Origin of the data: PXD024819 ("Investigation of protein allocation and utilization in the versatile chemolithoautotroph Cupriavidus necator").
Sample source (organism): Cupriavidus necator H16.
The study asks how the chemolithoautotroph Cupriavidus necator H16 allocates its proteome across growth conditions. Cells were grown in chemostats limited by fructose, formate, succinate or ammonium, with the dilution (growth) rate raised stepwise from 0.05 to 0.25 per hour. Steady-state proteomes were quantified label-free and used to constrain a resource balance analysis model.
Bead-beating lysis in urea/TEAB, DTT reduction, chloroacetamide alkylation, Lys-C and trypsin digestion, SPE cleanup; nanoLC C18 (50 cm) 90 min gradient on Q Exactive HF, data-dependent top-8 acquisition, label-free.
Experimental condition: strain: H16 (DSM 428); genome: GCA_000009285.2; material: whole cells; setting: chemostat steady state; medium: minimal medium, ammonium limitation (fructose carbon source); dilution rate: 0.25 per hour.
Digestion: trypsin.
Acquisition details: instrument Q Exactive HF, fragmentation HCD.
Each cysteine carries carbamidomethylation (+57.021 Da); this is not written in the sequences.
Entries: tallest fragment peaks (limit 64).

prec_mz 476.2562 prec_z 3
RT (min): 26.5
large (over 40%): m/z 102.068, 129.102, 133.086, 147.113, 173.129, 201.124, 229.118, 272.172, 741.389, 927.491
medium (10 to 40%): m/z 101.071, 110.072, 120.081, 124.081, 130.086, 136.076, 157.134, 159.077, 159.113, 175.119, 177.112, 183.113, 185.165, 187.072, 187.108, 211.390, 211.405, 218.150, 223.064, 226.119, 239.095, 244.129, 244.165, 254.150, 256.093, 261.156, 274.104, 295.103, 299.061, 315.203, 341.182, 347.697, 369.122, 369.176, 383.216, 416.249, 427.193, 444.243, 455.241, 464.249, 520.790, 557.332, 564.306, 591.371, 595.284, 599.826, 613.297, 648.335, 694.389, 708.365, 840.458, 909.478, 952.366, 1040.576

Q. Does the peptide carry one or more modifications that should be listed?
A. Modifications to report: none.

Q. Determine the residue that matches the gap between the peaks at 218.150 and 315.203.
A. Between the peaks lies a gap of 97.053, matching proline (P), for which the residue mass is 97.053.

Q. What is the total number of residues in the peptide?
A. It contains 14 residues.

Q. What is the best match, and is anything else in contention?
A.
1. LDASLSVSTHTPAK (99%)

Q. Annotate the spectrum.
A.
| m/z | ion |
|---|---|
| 201.12 | a2 |
| 229.12 | b2 |
| 129.10 | y1-H2O |
| 927.49 | y9 |
| 741.39 | y7 |
| 147.11 | y1 |
| 110.07 | H immonium |
| 315.20 | y3 |
| 274.10 | internal DAS |
| 840.46 | y8 |
| 130.09 | y1-NH3 |
| 256.09 | internal DAS-H2O |
| 520.79 | y10 2+ |
| 599.83 | y12 2+ |
| 464.25 | y9 2+ |
| 218.15 | y2 |
| 564.31 | y11 2+ |
| 909.48 | y9-H2O |
| 369.18 | b4-H2O |
| 648.34 | y13-H2O 2+ |
| 1040.58 | y10 |
| 427.19 | internal STHT |
| 455.24 | y9-H2O 2+ |
| 416.25 | y4 |

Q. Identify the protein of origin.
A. DUF1173 family protein (PHG322, Q7WX20), residues 105 to 118.

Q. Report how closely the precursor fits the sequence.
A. The expected m/z is 476.2561, making the error +0.3 ppm.

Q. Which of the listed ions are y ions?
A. y1, y2, y3, y4, y7, y8, y9, y10, y11 and y12.